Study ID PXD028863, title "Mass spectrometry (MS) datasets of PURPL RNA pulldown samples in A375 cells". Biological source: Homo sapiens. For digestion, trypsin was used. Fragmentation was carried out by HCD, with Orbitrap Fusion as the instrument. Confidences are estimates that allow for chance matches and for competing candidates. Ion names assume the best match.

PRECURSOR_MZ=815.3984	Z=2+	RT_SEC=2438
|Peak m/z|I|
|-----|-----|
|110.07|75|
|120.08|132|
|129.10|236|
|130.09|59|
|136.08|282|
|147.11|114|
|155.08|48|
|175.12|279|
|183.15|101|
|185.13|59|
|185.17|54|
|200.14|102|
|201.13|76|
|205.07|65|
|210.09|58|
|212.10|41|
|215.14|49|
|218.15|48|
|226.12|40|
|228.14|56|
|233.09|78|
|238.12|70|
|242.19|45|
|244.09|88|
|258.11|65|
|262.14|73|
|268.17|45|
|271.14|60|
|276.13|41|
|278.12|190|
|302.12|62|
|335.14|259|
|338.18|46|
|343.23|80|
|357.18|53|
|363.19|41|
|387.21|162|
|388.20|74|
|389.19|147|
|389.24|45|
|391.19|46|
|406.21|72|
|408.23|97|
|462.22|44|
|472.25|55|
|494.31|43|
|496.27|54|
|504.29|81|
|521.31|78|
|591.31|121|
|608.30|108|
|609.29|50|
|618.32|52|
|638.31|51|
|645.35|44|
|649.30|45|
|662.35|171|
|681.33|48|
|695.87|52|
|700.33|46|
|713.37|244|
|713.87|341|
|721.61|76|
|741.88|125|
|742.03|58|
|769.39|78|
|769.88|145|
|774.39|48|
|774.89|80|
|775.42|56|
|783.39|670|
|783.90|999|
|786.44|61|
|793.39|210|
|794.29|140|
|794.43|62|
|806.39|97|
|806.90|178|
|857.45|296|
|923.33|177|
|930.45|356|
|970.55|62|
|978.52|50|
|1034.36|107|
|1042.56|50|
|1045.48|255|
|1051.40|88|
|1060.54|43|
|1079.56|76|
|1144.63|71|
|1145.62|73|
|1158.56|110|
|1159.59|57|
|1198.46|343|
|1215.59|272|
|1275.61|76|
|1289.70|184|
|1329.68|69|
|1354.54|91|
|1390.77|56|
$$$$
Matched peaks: 110.07 [H immonium], 175.12 [y1], 205.07 [b2], 238.12 [b3-CH4SO], 268.17 [int(GPL)], 302.12 [b3], 408.23 [b5-CH4SO], 504.29 [y4], 521.31 [b6-CH4SO], 591.31 [y5], 608.30 [y11++], 662.35 [y6], 713.37 [y13++], 713.87 [y13++ isotope], 741.88 [y14++], 783.39 [precursor-CH4SO++], 783.90 [precursor-CH4SO++ isotope], 793.39 [y7], 806.39 [precursor-H2O++], 806.90 [precursor-H2O++ isotope], 930.45 [y8], 1045.48 [y9], 1158.56 [y10], 1215.59 [y11]
Call: M[+15.9949]GPLGLDHMASSIER
Certainty: 99%
Theoretical neutral mass: 1628.7651 Da
Cleavages seen: 12 of 14
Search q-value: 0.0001
Protein: Heterogeneous nuclear ribonucleoprotein M (HNRNPM, P52272)
Residues: 457-471
Protein's organism: Homo sapiens